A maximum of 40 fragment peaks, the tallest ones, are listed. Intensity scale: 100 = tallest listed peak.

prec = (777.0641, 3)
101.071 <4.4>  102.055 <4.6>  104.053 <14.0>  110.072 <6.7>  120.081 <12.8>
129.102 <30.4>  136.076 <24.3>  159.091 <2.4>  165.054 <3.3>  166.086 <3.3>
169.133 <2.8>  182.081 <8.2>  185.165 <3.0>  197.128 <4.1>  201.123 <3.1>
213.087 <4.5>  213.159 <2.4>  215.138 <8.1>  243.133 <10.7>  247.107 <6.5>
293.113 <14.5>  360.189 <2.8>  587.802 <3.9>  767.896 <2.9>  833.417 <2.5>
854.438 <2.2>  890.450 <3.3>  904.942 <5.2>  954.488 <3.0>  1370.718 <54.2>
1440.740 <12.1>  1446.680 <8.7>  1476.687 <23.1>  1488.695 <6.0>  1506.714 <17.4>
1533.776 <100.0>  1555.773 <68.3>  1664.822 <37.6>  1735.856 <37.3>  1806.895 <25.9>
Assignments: 102.06 (imm E), 104.05 (imm M), 136.08 (imm Y), 169.13 (internal PV-CO), 182.08 (y1), 185.17 (internal VL-CO), 197.13 (internal PV), 213.16 (internal VL), 215.14 (internal LE-CO), 243.13 (internal LE), 293.11 (y2-H2O), 360.19 (internal PVY), 587.80 (b12++), 1370.72 (b14), 1533.78 (b15), 1664.82 (b16), 1735.86 (b17), 1806.90 (b18)
Best candidate: KGNYAERVGAGAPVYMAAVLEY
Certainty: fairly high
Could also be: none found
Formula: C105H161N27O31S
Monoisotopic mass: 2328.1573 Da
Intensity explained: 61%
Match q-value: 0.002

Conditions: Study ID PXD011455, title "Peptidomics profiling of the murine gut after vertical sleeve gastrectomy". Sample source (organism): Mus musculus. Experimental condition: extract: 80% acetonitrile supernatant, HLB solid phase extraction, reduced and alkylated peptides. Proteolytic digestion was not part of the sample preparation. Source instrument: Q Exactive.